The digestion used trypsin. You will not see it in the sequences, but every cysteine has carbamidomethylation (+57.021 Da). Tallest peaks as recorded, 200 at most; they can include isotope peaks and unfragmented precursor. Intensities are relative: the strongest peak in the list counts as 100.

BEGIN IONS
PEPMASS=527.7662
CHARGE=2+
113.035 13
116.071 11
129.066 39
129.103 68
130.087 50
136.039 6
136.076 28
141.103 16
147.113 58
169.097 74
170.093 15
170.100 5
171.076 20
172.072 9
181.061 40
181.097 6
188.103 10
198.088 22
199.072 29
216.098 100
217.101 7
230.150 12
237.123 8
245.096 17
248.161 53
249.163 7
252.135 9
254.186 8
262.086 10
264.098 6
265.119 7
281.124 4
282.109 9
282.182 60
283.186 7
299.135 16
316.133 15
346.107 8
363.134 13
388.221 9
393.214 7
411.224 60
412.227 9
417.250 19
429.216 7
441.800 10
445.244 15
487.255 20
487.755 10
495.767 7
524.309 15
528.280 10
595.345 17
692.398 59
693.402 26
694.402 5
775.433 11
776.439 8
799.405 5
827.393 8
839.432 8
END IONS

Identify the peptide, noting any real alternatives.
{"TNM(ox)PAIYTK": 0.99}

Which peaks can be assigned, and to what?
129.10 (y(1)-18); 130.09 (y(1)-17); 136.08 (imm Y); 141.10 (internal PA-28); 147.11 (y(1)); 169.10 (internal PA); 170.10 (internal PA+i); 188.10 (a(2)); 198.09 (b(2)-18); 199.07 (b(2)-17); 216.10 (b(2)); 217.10 (internal M(ox)P-28); 230.15 (y(2)-18); 237.12 (internal YT-28); 245.10 (internal M(ox)P); 248.16 (y(2)); 249.16 (y(2)+i); 262.09 (internal NM(ox)); 265.12 (internal YT); 282.18 (internal PAI); 283.19 (internal PAI+i); 299.14 (b(3)-64); 316.13 (internal M(ox)PA); 346.11 (b(3)-17); 363.13 (b(3)); 393.21 (y(3)-18); 411.22 (y(3)); 412.23 (y(3)+i); 429.22 (internal M(ox)PAI); 445.24 (internal PAIY); 495.77 (p-64^2); 524.31 (y(4)); 595.35 (y(5)); 692.40 (y(6)); 693.40 (y(6)+i); 694.40 (y(6)+2i); 775.43 (y(7)-64); 776.44 (y(7)-64+i); 839.43 (y(7))

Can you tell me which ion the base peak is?
The annotation at m/z 216.098 is b(2), which stands for the first 2 residues (TN), charge 1+.